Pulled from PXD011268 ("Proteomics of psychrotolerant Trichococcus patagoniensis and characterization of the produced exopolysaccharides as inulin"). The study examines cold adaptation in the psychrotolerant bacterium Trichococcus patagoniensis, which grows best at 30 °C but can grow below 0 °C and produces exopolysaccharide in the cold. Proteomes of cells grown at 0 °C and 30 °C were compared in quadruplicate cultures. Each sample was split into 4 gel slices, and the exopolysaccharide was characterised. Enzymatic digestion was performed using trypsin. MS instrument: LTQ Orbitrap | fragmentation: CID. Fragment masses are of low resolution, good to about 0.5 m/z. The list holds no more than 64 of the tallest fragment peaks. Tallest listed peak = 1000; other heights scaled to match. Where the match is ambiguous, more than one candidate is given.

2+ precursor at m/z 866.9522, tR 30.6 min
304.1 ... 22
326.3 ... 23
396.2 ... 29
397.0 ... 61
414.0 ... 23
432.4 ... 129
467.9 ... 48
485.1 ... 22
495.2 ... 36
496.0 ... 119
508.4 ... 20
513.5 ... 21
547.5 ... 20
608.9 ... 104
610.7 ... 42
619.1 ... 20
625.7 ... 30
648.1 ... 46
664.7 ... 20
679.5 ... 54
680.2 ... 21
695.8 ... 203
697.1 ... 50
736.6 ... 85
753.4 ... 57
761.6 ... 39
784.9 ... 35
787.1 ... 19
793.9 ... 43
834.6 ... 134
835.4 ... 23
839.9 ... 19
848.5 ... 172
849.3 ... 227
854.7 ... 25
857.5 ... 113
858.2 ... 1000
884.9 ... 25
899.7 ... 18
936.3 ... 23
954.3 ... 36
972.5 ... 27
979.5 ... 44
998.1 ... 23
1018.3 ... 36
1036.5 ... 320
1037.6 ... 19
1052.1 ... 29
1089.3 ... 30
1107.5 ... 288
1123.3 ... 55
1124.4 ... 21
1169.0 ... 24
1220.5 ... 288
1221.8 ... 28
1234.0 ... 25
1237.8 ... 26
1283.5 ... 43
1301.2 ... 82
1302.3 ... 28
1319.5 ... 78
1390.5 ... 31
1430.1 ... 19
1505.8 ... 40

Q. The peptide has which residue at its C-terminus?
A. Lysine (K).

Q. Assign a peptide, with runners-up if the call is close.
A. QVDAVIAGMSITDERK
Confidence: 99%

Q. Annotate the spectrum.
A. b4-H2O at 396.2, b4-NH3 at 397.0, y3 at 432.4, a5 at 485.1, b5-H2O at 495.2, b5-NH3 at 496.0, y11++ at 610.7, y5 at 648.1, b7-NH3 at 680.2, y13++ at 695.8, y14++ at 753.4, y7 at 848.5, precursor-H2O++ at 858.2, b10-H2O at 954.3, b10 at 972.5, y8 at 979.5, y9-H2O at 1018.3, y9 at 1036.5, y9 M+1 at 1037.6, y10 at 1107.5, y11 at 1220.5, b13-H2O at 1283.5, y12 at 1319.5, y14 at 1505.8